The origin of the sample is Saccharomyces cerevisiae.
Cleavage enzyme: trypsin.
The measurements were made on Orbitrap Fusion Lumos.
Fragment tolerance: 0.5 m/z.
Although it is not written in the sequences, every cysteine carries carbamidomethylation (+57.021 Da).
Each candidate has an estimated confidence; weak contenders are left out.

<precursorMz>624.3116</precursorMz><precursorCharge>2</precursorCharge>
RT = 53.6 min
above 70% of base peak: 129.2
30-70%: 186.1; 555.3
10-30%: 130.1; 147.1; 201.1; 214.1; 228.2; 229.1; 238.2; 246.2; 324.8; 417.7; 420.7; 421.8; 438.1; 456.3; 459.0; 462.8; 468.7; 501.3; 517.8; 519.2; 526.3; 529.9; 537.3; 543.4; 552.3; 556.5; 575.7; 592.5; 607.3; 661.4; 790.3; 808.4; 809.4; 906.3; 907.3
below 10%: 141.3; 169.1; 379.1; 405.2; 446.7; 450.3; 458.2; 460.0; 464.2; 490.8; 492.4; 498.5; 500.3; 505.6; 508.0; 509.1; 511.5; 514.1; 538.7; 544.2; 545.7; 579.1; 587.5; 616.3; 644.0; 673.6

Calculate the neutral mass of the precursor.
M = (m/z − 1.00728) × 2 = 1246.609 Da.

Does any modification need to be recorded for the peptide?
Yes, the peptide carries phosphorylation on S6.

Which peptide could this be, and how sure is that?
* NVKPSS(+79.97)PPDVK: probable, 95%
* NVKPS(+79.97)SPPDVK: unlikely, 5%
Positional isomers that this scan does not fully resolve.

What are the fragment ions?
129.2: y1-H2O | 147.1: y1 | 186.1: a2 | 214.1: b2 | 246.2: y2 | 458.2: y4 | 517.8: y9^2 | 526.3: b5 | 537.3: y5-H2O | 555.3: y5 | 790.3: b7 | 808.4: y8-H3PO4 | 906.3: y8 | 907.3: y8 M+1

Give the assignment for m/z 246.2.
m/z 246.2 is due to y2, that is, the last 2 residues (VK), charge 1+.

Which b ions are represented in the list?
b2, b5 and b7.